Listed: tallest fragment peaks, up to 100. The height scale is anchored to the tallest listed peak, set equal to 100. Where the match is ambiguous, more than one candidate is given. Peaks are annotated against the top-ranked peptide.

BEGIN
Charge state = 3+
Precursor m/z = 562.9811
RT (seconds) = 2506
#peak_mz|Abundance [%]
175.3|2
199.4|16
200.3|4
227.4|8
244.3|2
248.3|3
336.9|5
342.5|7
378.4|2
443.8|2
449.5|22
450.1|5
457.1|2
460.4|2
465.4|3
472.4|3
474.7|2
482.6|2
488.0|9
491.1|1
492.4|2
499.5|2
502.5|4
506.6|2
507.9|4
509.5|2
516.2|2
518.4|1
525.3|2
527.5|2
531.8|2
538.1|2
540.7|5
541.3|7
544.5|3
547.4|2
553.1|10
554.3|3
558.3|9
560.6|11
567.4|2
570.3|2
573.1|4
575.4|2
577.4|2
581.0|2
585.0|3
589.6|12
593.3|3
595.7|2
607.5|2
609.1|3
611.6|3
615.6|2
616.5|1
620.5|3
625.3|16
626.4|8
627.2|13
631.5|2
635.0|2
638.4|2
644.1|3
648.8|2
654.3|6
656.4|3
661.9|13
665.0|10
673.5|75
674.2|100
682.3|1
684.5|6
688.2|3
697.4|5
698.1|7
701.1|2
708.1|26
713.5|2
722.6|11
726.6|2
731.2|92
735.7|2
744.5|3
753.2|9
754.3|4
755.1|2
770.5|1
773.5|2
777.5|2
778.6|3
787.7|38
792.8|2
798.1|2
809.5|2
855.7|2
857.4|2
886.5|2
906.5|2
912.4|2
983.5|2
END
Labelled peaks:
544.5 → y5
507.9 → y9(2+)
589.6 → y10(2+)
625.3 → y11(2+)
449.5 → y12(3+)
731.2 → y13(2+)
488.0 → y13(3+)
227.4 → b2
342.5 → b3
199.4 → a2
673.5 → b6 or y12(2+)
787.7 → y7 or y14(2+)
Candidate: ILDPAYQVDKGGRVR [99%]
Modifications: none; Calculated monoisotopic mass: 1685.9213 Da; Error: +0.1 ppm; Intensity explained: 42%; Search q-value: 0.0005; Source protein: Myosin-binding protein C, slow-type isoform X1 (MYBPC1, A0A6J0U5T7); Position in protein: 307-321; Residues whose order the peaks leave open: Q7-K10, G11-R15

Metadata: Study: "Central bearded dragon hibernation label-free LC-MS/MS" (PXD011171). Sample organism: Pogona vitticeps. The sample was digested using trypsin. The peptides were measured on Orbitrap Fusion Lumos. MS2 resolution: low (0.5 m/z tolerance).